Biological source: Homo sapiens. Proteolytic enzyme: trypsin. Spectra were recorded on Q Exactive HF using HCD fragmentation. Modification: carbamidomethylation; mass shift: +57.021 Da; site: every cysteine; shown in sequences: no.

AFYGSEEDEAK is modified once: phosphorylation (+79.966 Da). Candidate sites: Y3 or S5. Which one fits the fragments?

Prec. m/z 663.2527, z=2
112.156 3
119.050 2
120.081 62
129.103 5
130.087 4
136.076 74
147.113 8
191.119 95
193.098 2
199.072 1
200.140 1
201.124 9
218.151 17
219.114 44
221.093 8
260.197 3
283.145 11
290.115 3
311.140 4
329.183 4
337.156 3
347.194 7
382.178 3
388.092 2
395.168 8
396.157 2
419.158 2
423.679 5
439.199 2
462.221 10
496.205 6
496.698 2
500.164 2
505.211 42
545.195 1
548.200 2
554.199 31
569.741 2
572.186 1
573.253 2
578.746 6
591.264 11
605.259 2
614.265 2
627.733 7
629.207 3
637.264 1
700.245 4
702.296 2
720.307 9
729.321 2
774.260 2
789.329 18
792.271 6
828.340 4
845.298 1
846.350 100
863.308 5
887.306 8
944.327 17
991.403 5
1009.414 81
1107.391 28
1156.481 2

Take b3 at 382.178, y7 at 887.306 and y8 at 944.327: this evidence fits S5 and not Y3. The residue carrying it is S5: AFYGS(ph)EEDEAK.

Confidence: 99%
Interpreted peaks: 120.081 [imm F], 129.103 [y1-H2O], 130.087 [y1-NH3], 136.076 [imm Y], 147.113 [y1], 191.119 [a2], 193.098 [internal-YG-CO], 200.140 [y2-H2O], 201.124 [y2-NH3], 218.151 [y2], 219.114 [b2], 221.093 [internal-YG], 283.145 [internal-FY-CO], 311.140 [internal-FY], 329.183 [y3-H2O], 347.194 [y3], 382.178 [b3], 388.092 [internal-YGS(ph)], 395.168 [y7-H3PO4²⁺], 423.679 [y8-H3PO4²⁺], 439.199 [b4], 462.221 [y4], 505.211 [y9-H3PO4²⁺], 545.195 [y9-H2O²⁺], 554.199 [y9²⁺], 573.253 [y5-H2O], 578.746 [y10-H3PO4²⁺], 591.264 [y5], 614.265 [p-H3PO4²⁺], 627.733 [y10²⁺], 637.264 [b6-H3PO4], 702.296 [y6-H2O], 720.307 [y6], 789.329 [y7-H3PO4], 846.350 [y8-H3PO4], 887.306 [y7], 944.327 [y8], 1009.414 [y9-H3PO4], 1107.391 [y9], 1156.481 [y10-H3PO4]